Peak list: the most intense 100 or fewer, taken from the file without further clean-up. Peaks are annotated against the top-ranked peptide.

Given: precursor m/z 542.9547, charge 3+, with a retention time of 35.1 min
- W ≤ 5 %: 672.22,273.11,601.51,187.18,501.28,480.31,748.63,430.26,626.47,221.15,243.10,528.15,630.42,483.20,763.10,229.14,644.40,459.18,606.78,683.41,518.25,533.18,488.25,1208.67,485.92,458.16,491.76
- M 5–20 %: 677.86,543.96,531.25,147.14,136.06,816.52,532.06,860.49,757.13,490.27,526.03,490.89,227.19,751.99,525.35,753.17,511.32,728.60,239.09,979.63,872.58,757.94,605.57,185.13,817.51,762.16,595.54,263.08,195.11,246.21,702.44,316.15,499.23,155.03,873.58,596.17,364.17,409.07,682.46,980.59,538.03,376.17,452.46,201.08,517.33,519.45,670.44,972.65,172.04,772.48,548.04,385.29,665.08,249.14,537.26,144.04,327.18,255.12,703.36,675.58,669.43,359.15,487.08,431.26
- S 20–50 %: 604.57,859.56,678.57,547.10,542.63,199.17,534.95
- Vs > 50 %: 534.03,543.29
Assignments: 147.14 is y(1) | 246.21 is y(2) | 601.51 is y(5) | 702.44 is y(6) | 816.52 is y(7) | 979.63 is y(8) | 490.27 is y(8)^2 | 547.10 is y(9)^2 | 604.57 is y(10)^2 | 677.86 is y(11)^2 | 728.60 is y(12)^2 | 757.13 is y(13)^2 | 172.04 is b(2) | 273.11 is b(3) | 255.12 is b(3)-H2O | 136.06 is Imm-Y | 817.51 is y(7) M+1 | 980.59 is y(8) M+1
Putative peptide: NGTFDLYNTNKLVK
Conf.: very strong, 99%
Modifications: none; Theoretical neutral mass: 1625.8413 Da; Precursor error: +0.6 ppm; Protein match: serine-type D-Ala-D-Ala carboxypeptidase (Ccel_1749, B8I2V7); Location: 226-239; Species: Ruminiclostridium cellulolyticum; Order not shown by the fragments: N10-L12

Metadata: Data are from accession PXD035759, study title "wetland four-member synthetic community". Enzyme: trypsin. Acquisition details: instrument LTQ Orbitrap Elite, fragmentation HCD. Fragments were measured at unit resolution, so match them within 0.5 m/z.